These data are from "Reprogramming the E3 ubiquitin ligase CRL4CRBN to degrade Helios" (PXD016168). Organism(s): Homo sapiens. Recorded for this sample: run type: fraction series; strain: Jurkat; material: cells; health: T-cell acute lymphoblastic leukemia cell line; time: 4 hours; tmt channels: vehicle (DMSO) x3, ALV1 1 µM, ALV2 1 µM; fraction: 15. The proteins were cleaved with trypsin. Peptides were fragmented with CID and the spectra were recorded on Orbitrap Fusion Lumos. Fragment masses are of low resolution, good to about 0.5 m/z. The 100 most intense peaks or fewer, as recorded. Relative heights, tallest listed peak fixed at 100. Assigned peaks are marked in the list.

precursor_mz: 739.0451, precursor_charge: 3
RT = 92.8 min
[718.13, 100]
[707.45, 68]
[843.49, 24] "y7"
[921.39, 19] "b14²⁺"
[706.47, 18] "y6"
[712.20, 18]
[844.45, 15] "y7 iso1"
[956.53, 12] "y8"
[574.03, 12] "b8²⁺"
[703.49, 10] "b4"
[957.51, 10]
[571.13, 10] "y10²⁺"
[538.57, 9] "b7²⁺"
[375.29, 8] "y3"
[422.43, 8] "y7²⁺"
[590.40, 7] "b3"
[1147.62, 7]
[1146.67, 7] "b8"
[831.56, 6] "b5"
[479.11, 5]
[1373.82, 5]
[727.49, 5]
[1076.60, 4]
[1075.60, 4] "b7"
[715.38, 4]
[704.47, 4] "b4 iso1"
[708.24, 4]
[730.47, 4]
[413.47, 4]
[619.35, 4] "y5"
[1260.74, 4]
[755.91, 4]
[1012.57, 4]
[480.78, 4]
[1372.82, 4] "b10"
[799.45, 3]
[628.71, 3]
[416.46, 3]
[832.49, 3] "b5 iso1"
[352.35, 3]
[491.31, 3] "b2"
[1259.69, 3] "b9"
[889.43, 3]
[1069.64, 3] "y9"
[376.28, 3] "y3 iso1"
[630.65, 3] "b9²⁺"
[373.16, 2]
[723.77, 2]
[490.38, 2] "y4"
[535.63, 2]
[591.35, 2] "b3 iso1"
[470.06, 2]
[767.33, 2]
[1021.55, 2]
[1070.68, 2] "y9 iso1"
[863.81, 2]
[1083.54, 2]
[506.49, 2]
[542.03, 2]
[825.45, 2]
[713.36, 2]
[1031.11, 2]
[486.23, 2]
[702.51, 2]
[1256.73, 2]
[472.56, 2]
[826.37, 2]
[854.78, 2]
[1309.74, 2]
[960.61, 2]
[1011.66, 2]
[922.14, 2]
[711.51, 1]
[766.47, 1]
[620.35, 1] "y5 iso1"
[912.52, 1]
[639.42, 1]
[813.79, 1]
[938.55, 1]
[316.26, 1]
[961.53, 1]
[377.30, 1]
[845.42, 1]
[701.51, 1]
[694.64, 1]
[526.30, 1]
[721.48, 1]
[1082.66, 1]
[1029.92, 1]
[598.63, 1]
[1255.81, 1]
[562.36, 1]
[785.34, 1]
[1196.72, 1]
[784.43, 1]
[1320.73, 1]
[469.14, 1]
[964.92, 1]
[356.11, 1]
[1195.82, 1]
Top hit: [+229.1629]-NM[+15.9949]VLQEDAILHSEDSLR - almost certain
Mods: a TMT 6/10/11-plex tag on the N-terminus and oxidation on M2
Chemical formula: C90[13C]4H156N25[15N]O33S
Theoretical neutral mass: 2214.1153 Da
Error: -0.8 ppm
Intensity explained: 37%
Cleavages seen: 12 of 16
Protein: BLOC-1-related complex subunit 7 (BORCS7, Q96B45)
Protein positions: 55-71
Protein's organism: Homo sapiens
Stretches of unproven order: N1-M2, E6-D7, S15-R17